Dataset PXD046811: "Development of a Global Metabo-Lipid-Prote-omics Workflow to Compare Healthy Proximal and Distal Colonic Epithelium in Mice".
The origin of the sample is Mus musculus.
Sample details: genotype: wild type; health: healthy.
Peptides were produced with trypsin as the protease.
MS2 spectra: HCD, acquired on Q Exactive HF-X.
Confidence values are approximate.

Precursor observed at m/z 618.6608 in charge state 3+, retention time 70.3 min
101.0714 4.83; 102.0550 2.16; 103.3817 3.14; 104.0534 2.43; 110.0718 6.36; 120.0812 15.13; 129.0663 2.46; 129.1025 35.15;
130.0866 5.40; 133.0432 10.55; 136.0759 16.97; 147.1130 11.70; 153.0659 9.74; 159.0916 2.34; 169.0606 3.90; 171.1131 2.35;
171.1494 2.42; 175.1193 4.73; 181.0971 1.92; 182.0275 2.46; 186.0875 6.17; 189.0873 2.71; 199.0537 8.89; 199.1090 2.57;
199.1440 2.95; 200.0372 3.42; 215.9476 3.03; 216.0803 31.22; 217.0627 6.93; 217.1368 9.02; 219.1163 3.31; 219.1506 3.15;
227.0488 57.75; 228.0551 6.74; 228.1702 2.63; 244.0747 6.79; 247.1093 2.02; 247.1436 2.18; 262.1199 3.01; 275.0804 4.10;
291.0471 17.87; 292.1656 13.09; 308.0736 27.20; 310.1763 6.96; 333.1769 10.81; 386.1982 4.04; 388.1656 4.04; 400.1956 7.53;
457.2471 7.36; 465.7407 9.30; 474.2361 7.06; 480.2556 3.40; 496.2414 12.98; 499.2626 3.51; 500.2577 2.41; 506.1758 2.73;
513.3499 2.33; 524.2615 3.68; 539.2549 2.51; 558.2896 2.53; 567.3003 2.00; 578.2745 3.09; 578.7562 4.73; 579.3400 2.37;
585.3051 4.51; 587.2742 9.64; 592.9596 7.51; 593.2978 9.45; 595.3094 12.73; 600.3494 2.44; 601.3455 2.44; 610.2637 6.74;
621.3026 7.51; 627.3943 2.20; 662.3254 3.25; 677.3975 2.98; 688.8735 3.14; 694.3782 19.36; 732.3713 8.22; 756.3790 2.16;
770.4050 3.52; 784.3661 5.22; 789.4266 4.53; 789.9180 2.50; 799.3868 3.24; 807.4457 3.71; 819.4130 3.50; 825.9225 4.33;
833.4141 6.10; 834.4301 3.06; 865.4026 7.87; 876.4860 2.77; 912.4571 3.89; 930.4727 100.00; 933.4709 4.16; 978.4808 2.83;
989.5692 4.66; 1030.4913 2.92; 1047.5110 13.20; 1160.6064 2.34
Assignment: VKVFETDNNIVVYKGE
Probability: 0.98
Monoisotopic mass: 1852.9571 Da; Precursor error: +1.9 ppm; Matched intensity: 16%; Bond coverage: 7 of 15; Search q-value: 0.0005; Protein: 6-pyruvoyl tetrahydrobiopterin synthase (Pts, Q9R1Z7); Protein positions: 129-144; Species: Mus musculus; Neutral mass: 1852.961 Da; Order not fixed by the main ion series: V1-K2, V3-N8, K14-E16
Annotated peaks: y_6 (694.3782); imm Y (136.0759); imm F (120.0812); b_9 (1047.5110); y_4 (496.2414); y_5 (595.3094); y_3 (333.1769); b_8 (933.4709); b_9^2 (524.2615); y_5-NH3 (578.2745); b_9-NH3 (1030.4913); b_2 (228.1702); b_10 (1160.6064); imm E (102.0550)
Further peaks fit a co-eluting peptide: C(cam)M(ox)PTFQFYK, 2+, precursor 619.27. Ions: y_1 (147.1130); b_2 (308.0736); y_2 (310.1763); y_3 (457.2471); b_4 (506.1758); y_4 (585.3051); y_5 (732.3713); y_7 (930.4727)